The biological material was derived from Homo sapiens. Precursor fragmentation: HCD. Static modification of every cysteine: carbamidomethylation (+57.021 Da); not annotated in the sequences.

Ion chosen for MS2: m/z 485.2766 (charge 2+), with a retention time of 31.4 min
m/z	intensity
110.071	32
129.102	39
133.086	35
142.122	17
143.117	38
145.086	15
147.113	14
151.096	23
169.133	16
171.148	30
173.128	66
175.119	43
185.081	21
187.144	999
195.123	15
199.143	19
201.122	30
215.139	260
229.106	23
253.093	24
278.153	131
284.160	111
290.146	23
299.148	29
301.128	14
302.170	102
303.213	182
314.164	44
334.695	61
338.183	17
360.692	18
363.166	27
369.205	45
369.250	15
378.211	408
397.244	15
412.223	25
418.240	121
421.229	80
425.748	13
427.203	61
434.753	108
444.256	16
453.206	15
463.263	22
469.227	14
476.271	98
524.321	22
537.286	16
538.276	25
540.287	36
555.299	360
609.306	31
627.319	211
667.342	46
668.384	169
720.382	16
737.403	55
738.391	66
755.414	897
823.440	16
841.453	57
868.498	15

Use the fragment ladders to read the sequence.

A neutral mass of 968.539 Da follows from the precursor at m/z 485.2766 with charge 2+.

The y series is read from the C-terminus and starts from water plus a proton (19.018):
y1 147.113: +128.095 = K
y2 303.213: +156.100 = R
y3 418.240: +115.027 = D
y4 555.299: +137.059 = H
y5 668.384: +113.085 = L/I
y6 755.414: +87.030 = S
y7 868.498: +113.084 = L/I
Subtract the last y ion from the whole peptide (MH+): 101.05 = T

b fragments, read from the N-terminus, starting with one proton (1.007):
b2 215.139: +214.132 = a gap (could be L/I + T, in either order)
b3 302.170: +87.031 = S
b 667.342: +365.172 = a stretch of undetermined residues
b 823.440: +156.098 = R
Beyond the last b ion, up to the whole peptide (MH+, less water): 128.10 = K

Spectrum assigned to TLSLHDRK (calc. 968.540 Da). The steps do not tell L from I, so the letters chosen there are not shown by the ladders.

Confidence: near certain, 99%
Annotation:
110.071 imm H
129.102 y(1)-H2O
147.113 y(1)
173.128 int. LS-CO
187.144 a(2)
201.122 int. LS
215.139 b(2)
253.093 int. HD
278.153 y(4)++
284.160 b(3)-H2O
302.170 b(3)
303.213 y(2)
334.695 y(5)++
338.183 int. SLH
369.205 y(6)-H2O++
378.211 y(6)++
397.244 b(4)-H2O
412.223 b(7)++
418.240 y(3)
425.748 y(7)-H2O++
434.753 y(7)++
453.206 int. SLHD
476.271 precursor-H2O++
537.286 y(4)-H2O
538.276 y(4)-NH3
555.299 y(4)
667.342 b(6)
668.384 y(5)
737.403 y(6)-H2O
738.391 y(6)-NH3
755.414 y(6)
823.440 b(7)
868.498 y(7)